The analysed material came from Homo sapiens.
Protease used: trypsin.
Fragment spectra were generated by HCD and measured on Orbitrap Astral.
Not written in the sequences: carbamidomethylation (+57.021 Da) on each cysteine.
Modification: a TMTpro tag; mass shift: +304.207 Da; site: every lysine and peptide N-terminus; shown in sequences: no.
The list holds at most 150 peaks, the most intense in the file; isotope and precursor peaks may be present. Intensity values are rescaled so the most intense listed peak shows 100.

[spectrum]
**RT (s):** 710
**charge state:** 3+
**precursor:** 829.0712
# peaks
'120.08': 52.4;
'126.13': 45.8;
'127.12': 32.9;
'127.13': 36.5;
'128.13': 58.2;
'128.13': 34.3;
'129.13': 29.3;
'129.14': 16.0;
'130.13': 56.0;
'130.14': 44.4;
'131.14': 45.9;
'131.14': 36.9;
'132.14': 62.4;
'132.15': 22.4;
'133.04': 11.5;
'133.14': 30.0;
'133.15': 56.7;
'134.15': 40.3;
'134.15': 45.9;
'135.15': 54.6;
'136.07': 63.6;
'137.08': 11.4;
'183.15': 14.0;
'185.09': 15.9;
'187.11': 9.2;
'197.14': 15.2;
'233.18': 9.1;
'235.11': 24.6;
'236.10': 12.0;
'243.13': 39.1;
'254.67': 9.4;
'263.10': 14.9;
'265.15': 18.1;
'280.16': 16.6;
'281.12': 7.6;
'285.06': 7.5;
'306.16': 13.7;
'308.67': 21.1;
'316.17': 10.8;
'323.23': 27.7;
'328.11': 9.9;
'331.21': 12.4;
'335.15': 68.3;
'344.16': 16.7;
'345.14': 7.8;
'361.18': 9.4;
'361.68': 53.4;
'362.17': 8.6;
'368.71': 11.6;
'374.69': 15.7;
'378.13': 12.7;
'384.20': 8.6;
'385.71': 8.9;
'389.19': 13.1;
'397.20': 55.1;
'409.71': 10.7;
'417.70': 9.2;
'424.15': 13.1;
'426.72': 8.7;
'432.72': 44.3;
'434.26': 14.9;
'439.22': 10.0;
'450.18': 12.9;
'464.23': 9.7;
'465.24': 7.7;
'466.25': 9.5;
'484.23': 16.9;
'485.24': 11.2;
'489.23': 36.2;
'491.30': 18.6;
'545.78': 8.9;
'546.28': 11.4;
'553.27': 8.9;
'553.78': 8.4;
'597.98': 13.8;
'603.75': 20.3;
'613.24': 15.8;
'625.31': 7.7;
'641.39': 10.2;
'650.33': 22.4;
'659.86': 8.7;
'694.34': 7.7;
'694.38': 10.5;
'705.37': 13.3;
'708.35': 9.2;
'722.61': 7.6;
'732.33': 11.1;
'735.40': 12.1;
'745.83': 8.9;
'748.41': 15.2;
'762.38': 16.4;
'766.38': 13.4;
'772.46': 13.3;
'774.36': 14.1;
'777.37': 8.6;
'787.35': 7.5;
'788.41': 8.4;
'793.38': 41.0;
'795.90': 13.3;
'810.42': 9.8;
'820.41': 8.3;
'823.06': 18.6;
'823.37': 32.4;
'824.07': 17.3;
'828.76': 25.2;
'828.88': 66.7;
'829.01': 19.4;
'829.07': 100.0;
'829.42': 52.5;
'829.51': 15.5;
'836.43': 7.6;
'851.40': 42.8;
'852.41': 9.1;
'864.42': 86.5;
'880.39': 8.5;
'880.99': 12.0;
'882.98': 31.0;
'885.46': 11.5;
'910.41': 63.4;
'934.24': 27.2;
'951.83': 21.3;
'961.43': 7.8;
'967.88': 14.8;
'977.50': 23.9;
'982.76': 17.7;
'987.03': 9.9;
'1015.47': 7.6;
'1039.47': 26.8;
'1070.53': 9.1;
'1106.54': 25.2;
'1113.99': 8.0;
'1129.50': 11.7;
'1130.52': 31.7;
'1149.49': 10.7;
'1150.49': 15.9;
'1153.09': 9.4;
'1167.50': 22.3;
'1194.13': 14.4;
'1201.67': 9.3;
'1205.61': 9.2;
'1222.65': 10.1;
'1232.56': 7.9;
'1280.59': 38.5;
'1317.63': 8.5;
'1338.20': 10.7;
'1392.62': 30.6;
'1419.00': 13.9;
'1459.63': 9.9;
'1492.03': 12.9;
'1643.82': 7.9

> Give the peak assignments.
335.15: y2, 450.18: y3, 613.24: y4, 823.37: y6, 910.41: y7, 1167.50: y9, 1280.59: y10, 434.26: b1, 793.38: b4, 864.42: b5, 977.50: b6, 1106.54: b7, 1205.61: b8, 1149.49: y9-H2O, 1150.49: y9-NH3, 823.06: precursor-H2O+++, 829.07: precursor+++, 345.14: internal QES, 489.23: internal PLYD, 133.04: imm(C(cam)), 136.07: imm(Y), 126.13: reporter, 127.12: reporter, 127.13: reporter, 128.13: reporter, 128.13: reporter, 129.13: reporter, 129.14: reporter, 130.13: reporter, 130.14: reporter, 131.14: reporter, 131.14: reporter, 132.14: reporter, 132.15: reporter, 133.14: reporter, 133.15: reporter, 134.15: reporter, 134.15: reporter, 135.15: reporter, 137.08: imm(Y) 13C

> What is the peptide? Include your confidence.
ECQAALEVLQESPLYDCR
ID confidence: 99%

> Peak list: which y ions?
y2, y3, y4, y6, y7, y9 and y10.